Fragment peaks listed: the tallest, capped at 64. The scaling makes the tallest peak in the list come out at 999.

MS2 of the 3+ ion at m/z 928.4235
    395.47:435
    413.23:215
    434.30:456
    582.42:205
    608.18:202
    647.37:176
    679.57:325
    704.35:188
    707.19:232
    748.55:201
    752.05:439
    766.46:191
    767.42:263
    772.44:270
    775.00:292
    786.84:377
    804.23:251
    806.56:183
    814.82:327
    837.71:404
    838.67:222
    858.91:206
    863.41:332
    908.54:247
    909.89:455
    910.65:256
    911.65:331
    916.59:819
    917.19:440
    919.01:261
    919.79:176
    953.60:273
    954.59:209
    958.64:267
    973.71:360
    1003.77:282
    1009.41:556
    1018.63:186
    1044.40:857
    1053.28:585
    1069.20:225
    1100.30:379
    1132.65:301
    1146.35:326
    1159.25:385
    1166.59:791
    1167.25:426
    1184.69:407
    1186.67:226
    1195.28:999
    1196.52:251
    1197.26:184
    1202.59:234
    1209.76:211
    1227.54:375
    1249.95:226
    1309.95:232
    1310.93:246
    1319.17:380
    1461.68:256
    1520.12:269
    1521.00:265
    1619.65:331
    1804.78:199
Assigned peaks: 395.47 y3 +TFK; 679.57 y6 +NLG; 766.46 y7 +S; 837.71 y8 +A; 908.54 y9 +A; 1018.63 b13; 767.42 b20^2; 1804.78 b23 +LAS; 1009.41 b26^2 +AAA; 1166.59 b29^2 +SNL; 1195.28 b30^2 +G; 1319.17 b32^2 +TF; 806.56 b11-98; 775.00 b21-98^2; 1146.35 b30-98^2; 748.55 y7-18 or a9; 1044.40 b27-18^2 or y25-18^2; 1053.28 y25^2 or b27^2; 838.67 y8 13C
Peptide call: GGPSVGGS(+79.97)PGAGGAGGGESGLASAAASNLGTFK
Confidence: 0.55
Not ruled out: GGPS(+79.97)VGGSPGAGGAGGGESGLASAAASNLGTFK - 0.20; GGPSVGGSPGAGGAGGGESGLAS(+79.97)AAASNLGTFK - 0.10; GGPSVGGSPGAGGAGGGES(+79.97)GLASAAASNLGTFK - 0.05
Too few site-determining ions to place the modification firmly.

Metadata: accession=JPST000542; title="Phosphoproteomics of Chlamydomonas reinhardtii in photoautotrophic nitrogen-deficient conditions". Cleavage enzyme: trypsin. Acquisition instrument: LTQ Orbitrap. The fragment scans are low resolution (about ±0.5 m/z).